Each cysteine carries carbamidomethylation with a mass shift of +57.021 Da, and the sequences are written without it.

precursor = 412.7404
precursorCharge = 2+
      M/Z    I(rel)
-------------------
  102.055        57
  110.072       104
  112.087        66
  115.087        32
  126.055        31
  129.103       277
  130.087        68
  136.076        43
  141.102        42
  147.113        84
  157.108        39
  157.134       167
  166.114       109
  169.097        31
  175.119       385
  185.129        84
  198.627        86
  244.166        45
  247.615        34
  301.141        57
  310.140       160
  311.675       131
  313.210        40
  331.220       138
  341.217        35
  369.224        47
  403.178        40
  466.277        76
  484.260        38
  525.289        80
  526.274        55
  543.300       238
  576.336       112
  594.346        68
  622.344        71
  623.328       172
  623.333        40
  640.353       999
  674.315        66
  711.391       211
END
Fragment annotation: 640.353 y5, 175.119 y1, 543.300 y4, 711.391 y6, 623.328 y5-17, 157.134 a2, 310.140 int. PPD, 331.220 y2, 311.675 y5-18(2+), 185.129 b2, 525.289 y4-18, 622.344 y5-18, 112.087 imm R-17, 526.274 y4-17, 141.102 int. AP-28, 313.210 y2-18, 157.108 y1-18, 169.097 int. AP
Putative peptide: IAPPDRR
Probability correct: 99%
Molecular formula: C35H61N13O10
Precursor mass error: -0.2 ppm
Share of listed intensity explained: 67%
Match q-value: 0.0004
Order not shown by the fragments: P4-D5

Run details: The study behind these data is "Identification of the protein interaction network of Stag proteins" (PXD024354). Organism: Homo sapiens. Conditions of this sample: strain: HCT116 RAD21-mAID-mClover OsTIR1; material: chromatin-bound protein immunoprecipitate. Digestion of the proteins employed trypsin. The instrument in this experiment was Q Exactive. Fragment peaks have been charge-reduced to 1+ wherever their charge could be determined.